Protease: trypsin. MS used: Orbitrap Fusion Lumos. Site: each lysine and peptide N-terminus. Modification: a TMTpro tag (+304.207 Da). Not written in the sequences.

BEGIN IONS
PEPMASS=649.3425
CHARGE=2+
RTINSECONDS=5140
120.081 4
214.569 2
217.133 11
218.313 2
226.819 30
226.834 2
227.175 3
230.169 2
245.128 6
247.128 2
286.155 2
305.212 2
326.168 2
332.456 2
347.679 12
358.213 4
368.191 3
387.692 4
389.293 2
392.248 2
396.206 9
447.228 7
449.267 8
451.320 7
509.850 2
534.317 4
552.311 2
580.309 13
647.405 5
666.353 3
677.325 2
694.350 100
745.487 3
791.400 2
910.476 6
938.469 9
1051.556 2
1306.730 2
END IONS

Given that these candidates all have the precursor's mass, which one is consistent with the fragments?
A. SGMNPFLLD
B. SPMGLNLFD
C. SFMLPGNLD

A, peptide SGMNPFLLD. b and y ions matched to peaks: 8 for A, 1 for B and 3 for C.

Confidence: 99%
Annotated peaks:
120.081 → imm(F)
217.133 → internal-PF-CO
227.175 → internal-LL
245.128 → internal-PF
247.128 → y2+
305.212 → whole tag
358.213 → internal-PFL
392.248 → b1+
449.267 → b2+
552.311 → a3+
580.309 → b3+
666.353 → a4+
677.325 → b4-NH3+
694.350 → b4+
791.400 → b5+
910.476 → a6+
938.469 → b6+
1051.556 → b7+